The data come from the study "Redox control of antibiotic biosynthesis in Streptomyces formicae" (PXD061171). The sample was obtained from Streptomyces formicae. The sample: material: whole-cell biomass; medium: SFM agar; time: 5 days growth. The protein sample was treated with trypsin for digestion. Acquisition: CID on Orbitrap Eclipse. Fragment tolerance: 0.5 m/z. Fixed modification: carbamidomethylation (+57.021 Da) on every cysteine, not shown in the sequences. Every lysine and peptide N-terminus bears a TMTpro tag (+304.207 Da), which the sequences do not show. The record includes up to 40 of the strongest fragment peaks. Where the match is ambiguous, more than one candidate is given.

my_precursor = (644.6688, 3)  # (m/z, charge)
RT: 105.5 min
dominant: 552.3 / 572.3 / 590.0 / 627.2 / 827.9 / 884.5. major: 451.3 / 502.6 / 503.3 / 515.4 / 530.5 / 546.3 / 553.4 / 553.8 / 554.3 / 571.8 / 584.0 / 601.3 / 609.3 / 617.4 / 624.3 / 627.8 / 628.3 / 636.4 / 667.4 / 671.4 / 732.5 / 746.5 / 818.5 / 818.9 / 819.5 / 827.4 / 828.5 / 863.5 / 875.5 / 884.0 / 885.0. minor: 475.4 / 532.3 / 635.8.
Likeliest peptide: GLPVFGETCPQYLF [0.99]
Mods: only the fixed ones
Calculated monoisotopic mass: 1930.9824 Da
Explained intensity: 29%
Order not shown by the fragments: G1-L2, E7-T8, P10-L13
Ion assignments: b2 (475.4); y4-H2O (552.3); b3 (572.3); y5 (667.4); b4 (671.4); b5 (818.5); y6 (827.4); b6 (875.5); b13^2 (884.5)